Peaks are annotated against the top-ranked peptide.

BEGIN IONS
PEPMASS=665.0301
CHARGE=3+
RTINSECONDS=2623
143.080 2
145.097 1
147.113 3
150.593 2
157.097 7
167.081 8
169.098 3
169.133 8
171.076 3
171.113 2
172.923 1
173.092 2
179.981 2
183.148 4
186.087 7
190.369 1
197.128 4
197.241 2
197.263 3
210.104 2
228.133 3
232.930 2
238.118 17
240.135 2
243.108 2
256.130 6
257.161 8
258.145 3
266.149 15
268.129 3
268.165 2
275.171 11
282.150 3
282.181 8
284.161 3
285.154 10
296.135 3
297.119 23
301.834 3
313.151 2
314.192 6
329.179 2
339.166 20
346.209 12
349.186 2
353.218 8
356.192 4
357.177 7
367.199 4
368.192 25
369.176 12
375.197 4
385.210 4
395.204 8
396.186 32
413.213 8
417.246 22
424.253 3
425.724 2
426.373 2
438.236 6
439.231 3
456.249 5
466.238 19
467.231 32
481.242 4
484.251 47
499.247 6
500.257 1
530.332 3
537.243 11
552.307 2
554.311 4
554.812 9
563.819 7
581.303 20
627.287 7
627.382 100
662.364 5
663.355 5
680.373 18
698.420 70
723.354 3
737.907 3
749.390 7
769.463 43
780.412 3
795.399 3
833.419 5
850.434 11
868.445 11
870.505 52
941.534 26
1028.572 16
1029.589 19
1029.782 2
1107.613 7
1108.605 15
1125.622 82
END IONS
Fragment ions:
m/z 147.113: y1 +K
m/z 275.171: y2 +Q
m/z 346.209: y3 +A
m/z 417.246: y4 +A
m/z 530.332: y5 +I
m/z 627.382: y6 +P
m/z 314.192: y6(2+)
m/z 698.420: y7 +A
m/z 769.463: y8 +A
m/z 870.505: y9 +T
m/z 941.534: y10 +A
m/z 1028.572: y11 +S
m/z 1125.622: y12 +P
m/z 186.087: b2 +QG
m/z 243.108: b3 +G
m/z 413.213: b5 +AV
m/z 484.251: b6 +A
m/z 581.303: b7 +P
m/z 680.373: b8 +V
m/z 868.445: b10 +ST
m/z 257.161: y2-H2O
m/z 258.145: y2-NH3
m/z 329.179: y3-NH3
m/z 1107.613: y12-H2O
m/z 1108.605: y12-NH3
m/z 554.311: y12-H2O(2+)
m/z 296.135: b4-H2O
m/z 297.119: b4-NH3
m/z 395.204: b5-H2O
m/z 396.186: b5-NH3
m/z 466.238: b6-H2O
m/z 662.364: b8-H2O
m/z 749.390: b9-H2O
m/z 850.434: b10-H2O
m/z 143.080: AA internal
m/z 145.097: AT-CO internal
m/z 169.098: AP internal
m/z 169.133: PV-CO internal
m/z 171.113: AV internal
m/z 173.092: AT internal
m/z 197.128: PV internal
m/z 228.133: GAV internal
m/z 238.118: PSA-H2O internal
m/z 240.135: AAP internal
m/z 256.130: PSA internal
m/z 266.149: PVS-H2O internal
m/z 268.165: VAP internal
m/z 282.181: API internal
m/z 284.161: PVS internal
m/z 285.154: GGAV internal
m/z 353.218: AAPI internal
m/z 357.177: TPSA internal
m/z 385.210: PVST internal
Candidate peptides:
* QGGAVAPVSTPSATAAPIAAQK, 99%
Mods: none | Chemical formula: C86H145N25O29 | Precursor mass error: +2.2 ppm | Precursor neutral mass: 1992.068 Da | Order taken from the database: Q1-G2, A4-V5, S9-T10

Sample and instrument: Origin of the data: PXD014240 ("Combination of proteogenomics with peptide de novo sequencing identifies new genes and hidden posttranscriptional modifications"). organism=Sordaria macrospora. The proteins were cleaved with trypsin.